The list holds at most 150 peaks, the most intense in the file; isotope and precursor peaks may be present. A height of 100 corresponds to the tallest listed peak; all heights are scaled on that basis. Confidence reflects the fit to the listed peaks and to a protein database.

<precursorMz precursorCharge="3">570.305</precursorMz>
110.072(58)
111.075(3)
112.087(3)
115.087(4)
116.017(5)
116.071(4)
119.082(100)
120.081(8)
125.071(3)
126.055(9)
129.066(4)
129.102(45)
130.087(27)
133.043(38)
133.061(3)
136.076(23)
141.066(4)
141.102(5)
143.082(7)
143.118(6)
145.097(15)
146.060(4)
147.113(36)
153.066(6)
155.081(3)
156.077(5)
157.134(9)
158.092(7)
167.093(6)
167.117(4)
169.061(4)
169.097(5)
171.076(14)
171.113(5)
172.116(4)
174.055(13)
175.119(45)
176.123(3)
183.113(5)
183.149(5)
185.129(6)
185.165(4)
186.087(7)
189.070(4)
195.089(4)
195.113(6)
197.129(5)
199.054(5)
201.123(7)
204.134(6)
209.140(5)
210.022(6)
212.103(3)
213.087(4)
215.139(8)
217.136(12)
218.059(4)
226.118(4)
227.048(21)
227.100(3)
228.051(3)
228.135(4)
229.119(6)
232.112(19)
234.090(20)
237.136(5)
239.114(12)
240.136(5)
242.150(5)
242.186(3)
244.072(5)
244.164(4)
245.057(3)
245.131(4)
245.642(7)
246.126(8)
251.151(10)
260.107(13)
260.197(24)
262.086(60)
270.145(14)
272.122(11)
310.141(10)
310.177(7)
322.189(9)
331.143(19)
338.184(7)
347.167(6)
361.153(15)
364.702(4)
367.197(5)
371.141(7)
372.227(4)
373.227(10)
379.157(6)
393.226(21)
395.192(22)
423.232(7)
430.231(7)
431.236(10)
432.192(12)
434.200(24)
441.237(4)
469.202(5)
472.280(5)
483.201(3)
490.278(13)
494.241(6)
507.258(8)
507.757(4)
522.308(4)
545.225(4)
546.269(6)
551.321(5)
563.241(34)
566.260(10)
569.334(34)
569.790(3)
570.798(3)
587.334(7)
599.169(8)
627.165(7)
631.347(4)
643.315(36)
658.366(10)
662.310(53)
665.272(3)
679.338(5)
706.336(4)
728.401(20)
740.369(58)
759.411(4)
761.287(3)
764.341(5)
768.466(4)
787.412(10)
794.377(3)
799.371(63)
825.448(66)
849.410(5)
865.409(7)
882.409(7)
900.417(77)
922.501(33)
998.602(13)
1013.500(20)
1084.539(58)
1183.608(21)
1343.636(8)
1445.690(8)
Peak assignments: 147.11 -> y1 +K, 260.20 -> y2 +I, 631.35 -> y6, 728.40 -> y7 +P, 364.70 -> y7²⁺, 825.45 -> y8 +P, 922.50 -> y9 +P, 251.15 -> b2 +LH, 322.19 -> b3 +A, 393.23 -> b4 +A, 490.28 -> b5 +P, 245.64 -> b5²⁺, 587.33 -> b6 +P, 658.37 -> b7 +A, 787.41 -> b8 +E, 129.10 -> y1-H2O, 130.09 -> y1-NH3, 242.19 -> y2-H2O, 759.41 -> a8, 240.14 -> int(AAP), 395.19 -> int(PPAE), 469.20 -> int(PNGAE), 566.26 -> int(PPNGAE), 110.07 -> H immonium, 111.08 -> H immonium iso1
Call: LHAAPPAEPPPNGAEIK
Probability: 99%
Modifications: none
Elemental formula: C77H121N21O23
Matched intensity: 24%
Precursor neutral mass: 1707.893 Da

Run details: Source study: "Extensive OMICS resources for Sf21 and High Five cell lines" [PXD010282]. Species listed for the study: Spodoptera frugiperda and Trichoplusia ni. Sample details: strain: Sf21; material: cells; extract: tryptic peptides, high pH reversed-phase prefractionated; method: MaxQuant Andromeda peak list, HCD FTMS. Proteolysis was carried out with trypsin. Multiply charged fragments may be listed at their singly charged m/z, since the data were charge-deconvoluted.